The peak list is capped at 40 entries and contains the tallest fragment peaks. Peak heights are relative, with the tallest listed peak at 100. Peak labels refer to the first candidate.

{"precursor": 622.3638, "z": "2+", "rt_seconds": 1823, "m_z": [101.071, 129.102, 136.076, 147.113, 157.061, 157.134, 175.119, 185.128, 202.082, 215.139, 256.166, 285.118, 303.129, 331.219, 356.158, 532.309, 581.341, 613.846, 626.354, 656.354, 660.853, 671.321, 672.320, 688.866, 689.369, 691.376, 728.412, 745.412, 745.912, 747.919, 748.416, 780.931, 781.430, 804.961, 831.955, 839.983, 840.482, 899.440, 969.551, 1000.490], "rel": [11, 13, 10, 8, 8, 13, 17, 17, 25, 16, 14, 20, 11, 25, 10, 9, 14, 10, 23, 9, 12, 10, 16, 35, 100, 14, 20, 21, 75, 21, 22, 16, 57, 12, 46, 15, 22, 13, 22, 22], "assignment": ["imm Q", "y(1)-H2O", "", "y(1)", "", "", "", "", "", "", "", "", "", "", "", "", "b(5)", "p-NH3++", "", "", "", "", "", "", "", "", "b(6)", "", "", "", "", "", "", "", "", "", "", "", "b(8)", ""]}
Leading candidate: VRLPDFLQQK
Match probability: 0.90
Other possibilities: none
Formula: C57H94N16O15 | Share of listed intensity explained: 12% | Observed mass: 1242.713 Da

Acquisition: Species listed for the study: Cellulophaga lytica and Pseudosulfitobacter pseudonitzschiae. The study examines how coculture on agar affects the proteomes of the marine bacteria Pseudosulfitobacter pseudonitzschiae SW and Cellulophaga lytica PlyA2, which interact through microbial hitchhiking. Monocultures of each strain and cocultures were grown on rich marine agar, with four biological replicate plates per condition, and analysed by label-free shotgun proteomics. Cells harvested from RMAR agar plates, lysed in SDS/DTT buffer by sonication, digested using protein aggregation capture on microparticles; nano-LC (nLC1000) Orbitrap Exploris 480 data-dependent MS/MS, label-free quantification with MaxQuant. The peptides come from proteins digested with trypsin. Fragmentation was carried out by HCD, with Orbitrap Exploris 480 as the instrument.